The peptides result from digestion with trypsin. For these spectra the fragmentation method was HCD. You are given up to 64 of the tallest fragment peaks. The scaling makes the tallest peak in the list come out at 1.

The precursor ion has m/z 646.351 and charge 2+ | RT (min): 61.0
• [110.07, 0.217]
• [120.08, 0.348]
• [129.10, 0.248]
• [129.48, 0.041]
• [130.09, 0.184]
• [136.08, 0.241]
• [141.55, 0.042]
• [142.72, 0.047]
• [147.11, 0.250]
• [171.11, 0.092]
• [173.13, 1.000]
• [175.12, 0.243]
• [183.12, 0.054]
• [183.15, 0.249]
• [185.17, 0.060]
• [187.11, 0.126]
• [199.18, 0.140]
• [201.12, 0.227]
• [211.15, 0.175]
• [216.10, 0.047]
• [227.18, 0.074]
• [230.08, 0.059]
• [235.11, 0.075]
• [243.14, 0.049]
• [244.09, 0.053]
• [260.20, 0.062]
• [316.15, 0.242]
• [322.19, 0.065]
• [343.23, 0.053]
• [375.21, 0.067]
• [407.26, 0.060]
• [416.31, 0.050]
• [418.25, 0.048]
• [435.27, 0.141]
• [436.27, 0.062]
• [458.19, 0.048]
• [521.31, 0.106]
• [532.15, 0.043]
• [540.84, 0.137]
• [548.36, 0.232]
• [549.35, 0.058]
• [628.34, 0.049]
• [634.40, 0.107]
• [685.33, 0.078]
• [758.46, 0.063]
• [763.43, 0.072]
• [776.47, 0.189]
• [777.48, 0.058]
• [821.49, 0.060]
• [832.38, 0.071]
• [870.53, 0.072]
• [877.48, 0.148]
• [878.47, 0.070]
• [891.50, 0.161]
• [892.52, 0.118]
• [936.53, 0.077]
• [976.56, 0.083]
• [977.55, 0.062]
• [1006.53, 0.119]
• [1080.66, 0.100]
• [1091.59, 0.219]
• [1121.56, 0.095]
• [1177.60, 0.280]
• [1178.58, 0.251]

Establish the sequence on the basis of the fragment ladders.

Precursor m/z = 646.351, charge = 2+, neutral mass = 1290.687 Da.

For the y series, read from the C-terminus and start from water plus a proton (19.018):
y1 147.11: +128.09 = K
y2 260.20: +113.09 = L/I
y3 407.26: +147.06 = F
y4 521.31: +114.05 = N
y5 634.40: +113.09 = L/I
y6 763.43: +129.03 = E
y7 877.48: +114.05 = N
y8 976.56: +99.08 = V
y9 1091.59: +115.03 = D
From the last y ion up to MH+: 200.10 = maybe L/I + S, or T + V; order not shown

The b ladder begins at 1.007 (a proton) and is read from the N-terminus:
b2 201.12: +200.11 = maybe L/I + S, or T + V; order not shown
b3 316.15: +115.03 = D

Reading, N- to C-terminus: [gap 200.11]DVNELNFLK (unresolved stretches are given as masses). L = Leu or Ile.

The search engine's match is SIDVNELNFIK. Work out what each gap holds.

200.11 = SI (calculated 200.116)
The whole peptide comes to 1290.682 Da, against 1290.687 measured.

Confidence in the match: secure, 99%
Explained peaks: 147.11 [y1+]; 260.20 [y2+]; 407.26 [y3+]; 521.31 [y4+]; 634.40 [y5+]; 763.43 [y6+]; 877.48 [y7+]; 976.56 [y8+]; 1091.59 [y9+]; 201.12 [b2+]; 316.15 [b3+]; 129.10 [y1-H2O+]; 130.09 [y1-NH3+]; 183.12 [b2-H2O+]; 173.13 [a2+]; 375.21 [int. LNF]; 458.19 [int. DVNE]; 120.08 [Imm-F]